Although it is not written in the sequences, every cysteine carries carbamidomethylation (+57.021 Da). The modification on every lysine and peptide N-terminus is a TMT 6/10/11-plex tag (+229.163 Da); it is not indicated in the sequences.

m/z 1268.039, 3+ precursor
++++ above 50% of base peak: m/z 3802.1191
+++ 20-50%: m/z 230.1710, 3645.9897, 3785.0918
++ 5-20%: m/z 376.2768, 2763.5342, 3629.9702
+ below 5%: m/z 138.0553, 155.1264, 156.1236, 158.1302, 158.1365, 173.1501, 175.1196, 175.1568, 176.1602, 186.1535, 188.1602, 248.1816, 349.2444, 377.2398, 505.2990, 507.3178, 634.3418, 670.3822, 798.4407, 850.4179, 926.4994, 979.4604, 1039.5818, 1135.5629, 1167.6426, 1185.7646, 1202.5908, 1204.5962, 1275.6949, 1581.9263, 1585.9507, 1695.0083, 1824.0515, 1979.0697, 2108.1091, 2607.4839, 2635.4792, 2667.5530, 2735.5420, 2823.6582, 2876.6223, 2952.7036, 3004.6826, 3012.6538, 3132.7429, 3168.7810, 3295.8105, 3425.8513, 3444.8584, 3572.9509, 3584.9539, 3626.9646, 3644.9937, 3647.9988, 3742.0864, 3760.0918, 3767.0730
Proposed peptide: FQESEERPKLFEELGKQIQQYMK [99%]
PTMs: only the fixed ones
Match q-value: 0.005
Species: Homo sapiens
Neutral mass: 3801.095 Da
Labelled peaks: tag ion at 230.1710 | a1 at 349.2444 | y1 at 376.2768 | b1 at 377.2398 | b2 at 505.2990 | y2 at 507.3178 | b3 at 634.3418 | y3 at 670.3822 | y4 at 798.4407 | b5 at 850.4179 | y5 at 926.4994 | b6 at 979.4604 | y6 at 1039.5818 | b7 at 1135.5629 | y7 at 1167.6426 | y9 at 1581.9263 | y10 at 1695.0083 | y11 at 1824.0515 | b12 at 1979.0697 | b13 at 2108.1091 | a16 at 2607.4839 | b16 at 2635.4792 | y16 at 2667.5530 | a17 at 2735.5420 | b17 at 2763.5342 | y17 at 2823.6582 | b18 at 2876.6223 | y18 at 2952.7036 | b19 at 3004.6826 | b20 at 3132.7429 | y20 at 3168.7810 | b21 at 3295.8105 | precursor at 3802.1191

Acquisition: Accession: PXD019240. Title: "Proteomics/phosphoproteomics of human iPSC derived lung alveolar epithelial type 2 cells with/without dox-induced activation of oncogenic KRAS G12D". The sample under study is from Homo sapiens. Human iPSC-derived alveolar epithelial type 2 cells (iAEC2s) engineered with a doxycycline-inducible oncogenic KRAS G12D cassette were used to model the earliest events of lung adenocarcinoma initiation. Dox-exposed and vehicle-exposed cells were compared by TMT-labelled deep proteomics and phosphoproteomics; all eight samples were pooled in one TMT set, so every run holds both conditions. Conditions of this sample: strain: iPSC line with NKX2-1 GFP and SFTPC tdTomato reporters; material: iPSC-derived alveolar epithelial type 2 cells; genotype: doxycycline-inducible KRAS G12D in AAVS1; extract: whole proteome; tmt mix: doxycycline vs vehicle. The protease here was trypsin. The mass spectrometer was Q Exactive HF-X. Note that fragments of known charge are reported as if singly charged.